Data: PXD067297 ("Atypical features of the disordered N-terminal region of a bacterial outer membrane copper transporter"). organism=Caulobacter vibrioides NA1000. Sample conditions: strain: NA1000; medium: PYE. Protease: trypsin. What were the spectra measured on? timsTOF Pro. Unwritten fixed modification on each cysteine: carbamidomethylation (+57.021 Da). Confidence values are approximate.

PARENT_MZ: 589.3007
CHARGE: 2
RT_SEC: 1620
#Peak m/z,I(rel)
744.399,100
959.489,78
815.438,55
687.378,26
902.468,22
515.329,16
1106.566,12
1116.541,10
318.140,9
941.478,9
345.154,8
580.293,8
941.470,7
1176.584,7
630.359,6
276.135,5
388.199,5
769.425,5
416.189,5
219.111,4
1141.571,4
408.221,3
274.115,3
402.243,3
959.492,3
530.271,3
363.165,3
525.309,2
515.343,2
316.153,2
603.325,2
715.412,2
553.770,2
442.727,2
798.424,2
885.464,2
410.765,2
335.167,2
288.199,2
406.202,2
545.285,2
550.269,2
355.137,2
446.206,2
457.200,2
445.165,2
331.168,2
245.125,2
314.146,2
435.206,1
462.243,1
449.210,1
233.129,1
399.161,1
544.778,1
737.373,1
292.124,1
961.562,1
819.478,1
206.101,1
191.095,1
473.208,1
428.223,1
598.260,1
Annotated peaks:
- 744.399: y7
- 815.438: y8
- 687.378: y6
- 902.468: y9
- 515.329: y4
- 1106.566: y11
- 941.478: y10-H2O
- 345.154: b4-H2O
- 580.293: parent-H2O^2+
- 630.359: y5
- 276.135: b3
- 416.189: b5-H2O
- 219.111: b2
- 408.221: y8^2+
- 402.243: y3
- 959.492: y10
- 363.165: b4
- 442.727: y9-H2O^2+
- 288.199: y2
- 544.778: y11-H2O^2+
- 473.208: b6-H2O
Proposed peptide: AFGSAGGDINIR
Conf.: secure, 99%
Could also be: none in contention
Mods: none
Formula: C50H80N16O17
Intensity explained: 61%
Bond coverage: 10 of 11
Source protein: TonB-dependent receptor (CCNA_00210, A0A0H3C4Q2)
Observed mass: 1176.587 Da
Termini: one end was not made by the enzyme
Residues the ladder does not order: I11-R12